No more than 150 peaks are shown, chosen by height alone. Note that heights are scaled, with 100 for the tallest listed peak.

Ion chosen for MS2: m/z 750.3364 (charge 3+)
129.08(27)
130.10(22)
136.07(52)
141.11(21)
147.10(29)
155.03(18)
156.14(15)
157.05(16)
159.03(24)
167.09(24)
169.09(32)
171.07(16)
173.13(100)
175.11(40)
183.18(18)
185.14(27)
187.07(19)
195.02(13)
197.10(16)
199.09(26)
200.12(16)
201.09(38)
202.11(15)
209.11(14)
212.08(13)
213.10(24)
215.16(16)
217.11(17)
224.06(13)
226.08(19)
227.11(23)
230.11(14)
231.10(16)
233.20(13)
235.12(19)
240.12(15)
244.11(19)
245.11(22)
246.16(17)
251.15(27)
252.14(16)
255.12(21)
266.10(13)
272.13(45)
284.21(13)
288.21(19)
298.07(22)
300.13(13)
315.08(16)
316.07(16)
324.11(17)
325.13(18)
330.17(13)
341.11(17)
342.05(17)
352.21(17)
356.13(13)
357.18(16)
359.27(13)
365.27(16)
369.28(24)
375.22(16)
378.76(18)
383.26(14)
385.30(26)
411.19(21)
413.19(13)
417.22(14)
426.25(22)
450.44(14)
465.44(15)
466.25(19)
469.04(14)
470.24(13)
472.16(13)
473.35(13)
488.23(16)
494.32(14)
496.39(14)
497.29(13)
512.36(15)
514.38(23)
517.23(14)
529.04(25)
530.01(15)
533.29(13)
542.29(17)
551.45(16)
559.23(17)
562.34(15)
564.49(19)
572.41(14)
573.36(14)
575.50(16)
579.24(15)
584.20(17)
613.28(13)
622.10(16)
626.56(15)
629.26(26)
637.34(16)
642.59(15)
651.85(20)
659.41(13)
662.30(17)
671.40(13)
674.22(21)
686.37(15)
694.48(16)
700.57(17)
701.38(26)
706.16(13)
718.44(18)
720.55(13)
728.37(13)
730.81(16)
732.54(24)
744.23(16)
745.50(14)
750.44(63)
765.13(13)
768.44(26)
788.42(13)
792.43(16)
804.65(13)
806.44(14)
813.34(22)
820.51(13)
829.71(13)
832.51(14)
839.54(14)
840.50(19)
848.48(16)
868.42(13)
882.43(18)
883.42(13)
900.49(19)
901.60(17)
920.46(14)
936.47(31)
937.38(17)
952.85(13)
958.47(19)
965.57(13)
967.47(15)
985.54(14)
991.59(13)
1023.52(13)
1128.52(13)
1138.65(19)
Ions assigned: y1 +R (175.11), y2 +P (272.13), y3 +L (385.30), y5 +DE (629.26), b2 +SL (201.09), b3 +E (330.17), b9 (1023.52), b9^2 (512.36), b15^2 (868.42), y7-98 (813.34), a2 (173.13)
Leading candidate: SLEETLHNVDLSS(+79.97)DDELPR [70%] / SLEETLHNVDLS(+79.97)SDDELPR [25%]
From protein: Caveolae-associated protein 2 (Cavin2, Q63918)
Location: 192-210
Neutral mass: 2247.987 Da

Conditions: Origin (species): Mus musculus. Instrument: Orbitrap Fusion Lumos. The fragment scans are low resolution (about ±0.5 m/z).